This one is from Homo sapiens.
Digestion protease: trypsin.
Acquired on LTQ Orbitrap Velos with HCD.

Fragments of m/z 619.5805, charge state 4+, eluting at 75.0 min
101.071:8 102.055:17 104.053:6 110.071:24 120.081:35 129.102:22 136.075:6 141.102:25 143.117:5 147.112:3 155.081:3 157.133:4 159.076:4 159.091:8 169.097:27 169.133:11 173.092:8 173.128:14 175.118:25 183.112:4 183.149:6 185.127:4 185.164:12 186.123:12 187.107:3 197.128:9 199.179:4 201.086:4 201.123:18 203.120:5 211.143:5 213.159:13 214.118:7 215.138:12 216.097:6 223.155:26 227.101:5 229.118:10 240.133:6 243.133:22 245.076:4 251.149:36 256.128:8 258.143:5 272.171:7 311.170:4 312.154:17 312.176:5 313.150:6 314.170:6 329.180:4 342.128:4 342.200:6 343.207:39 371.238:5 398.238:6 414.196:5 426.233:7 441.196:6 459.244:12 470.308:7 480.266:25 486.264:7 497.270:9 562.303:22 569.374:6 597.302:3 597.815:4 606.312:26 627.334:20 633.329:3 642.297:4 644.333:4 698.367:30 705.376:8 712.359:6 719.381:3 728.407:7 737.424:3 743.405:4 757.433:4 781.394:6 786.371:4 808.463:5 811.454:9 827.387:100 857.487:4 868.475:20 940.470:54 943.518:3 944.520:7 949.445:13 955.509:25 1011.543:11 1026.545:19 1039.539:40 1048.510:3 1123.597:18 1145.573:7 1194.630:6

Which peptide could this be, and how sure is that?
{"IRDTPEDIVLEAPASGLAFHPAR": "firm, 99%"}

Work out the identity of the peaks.
102.055 (imm E); 110.071 (imm H); 120.081 (imm F); 141.102 (internal AP-28); 157.133 (internal LA-28); 159.076 (internal AS); 169.097 (internal AP); 173.092 (internal EA-28); 175.118 (y1); 185.127 (internal LA); 185.164 (internal IV-28); 201.086 (internal EA); 201.123 (internal DI-28); 213.159 (internal IV); 215.138 (internal LE-28); 216.097 (internal ASG); 227.101 (internal PE); 229.118 (internal DI); 240.133 (internal APA); 243.133 (internal LE); 245.076 (internal ED); 256.128 (internal PAS); 258.143 (internal SGL); 313.150 (internal PASG); 314.170 (y5^2+); 329.180 (internal ASGL); 342.128 (internal PED); 342.200 (internal VLE); 343.207 (y3); 414.196 (b7^2+); 426.233 (y8-17^2+); 480.266 (y4); 486.264 (b4); 497.270 (internal PASGLA); 562.303 (y11^2+); 597.815 (y12^2+); 627.334 (y5); 698.367 (y6); 712.359 (b6); 811.454 (y7); 827.387 (b7); 868.475 (y8); 940.470 (b8); 955.509 (y9); 1011.543 (a9); 1026.545 (y10); 1039.539 (b9); 1123.597 (y11); 1194.630 (y12)

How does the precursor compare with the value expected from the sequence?
The calculated m/z is 619.5802, so the error is +0.5 ppm.